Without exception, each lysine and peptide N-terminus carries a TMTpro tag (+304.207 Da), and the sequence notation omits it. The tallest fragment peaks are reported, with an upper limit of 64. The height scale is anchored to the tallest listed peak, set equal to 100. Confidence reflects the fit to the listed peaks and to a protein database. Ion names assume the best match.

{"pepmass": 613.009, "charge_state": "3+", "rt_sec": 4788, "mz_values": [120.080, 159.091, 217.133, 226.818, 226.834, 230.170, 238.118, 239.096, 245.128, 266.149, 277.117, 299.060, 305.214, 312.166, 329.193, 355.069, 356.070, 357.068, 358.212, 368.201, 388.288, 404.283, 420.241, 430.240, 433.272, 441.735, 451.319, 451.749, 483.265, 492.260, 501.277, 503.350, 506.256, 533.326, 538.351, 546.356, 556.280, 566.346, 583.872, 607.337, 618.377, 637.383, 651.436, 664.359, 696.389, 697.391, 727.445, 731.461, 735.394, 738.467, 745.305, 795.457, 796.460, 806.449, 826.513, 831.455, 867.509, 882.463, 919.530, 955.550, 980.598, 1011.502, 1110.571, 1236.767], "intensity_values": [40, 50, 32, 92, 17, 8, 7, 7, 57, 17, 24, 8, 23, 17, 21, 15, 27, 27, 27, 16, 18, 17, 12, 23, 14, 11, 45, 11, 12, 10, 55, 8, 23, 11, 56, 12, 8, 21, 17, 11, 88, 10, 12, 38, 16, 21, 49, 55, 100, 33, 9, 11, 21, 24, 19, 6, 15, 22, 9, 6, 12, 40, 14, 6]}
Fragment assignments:
m/z 120.080: imm. F
m/z 305.214: whole tag
m/z 312.166: y3-NH3
m/z 329.193: y3
m/z 430.240: y4
m/z 483.265: y5-H2O
m/z 501.277: y5
m/z 607.337: b3
m/z 664.359: b4
m/z 727.445: y7
m/z 735.394: b5
m/z 826.513: y8
m/z 882.463: b6
m/z 955.550: y9
m/z 1011.502: b7
m/z 1110.571: b8
Possible identities:
* NTSGAFEVLLATPGR [confident]
Monoisotopic mass: 1836.0066 Da; Matched intensity: 31%; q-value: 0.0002; Species: Bdellovibrio bacteriovorus; Order not shown by the fragments: N1-S3, P13-R15

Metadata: Material from Bdellovibrio bacteriovorus HD100 was analysed. Conditions of this sample: strain: HD100 and K-12 MG1655; material: cell pellet; genotype: wild type; medium: Ca/HEPES buffer. Proteolytic enzyme: trypsin. Instrument of acquisition: Orbitrap Fusion Lumos.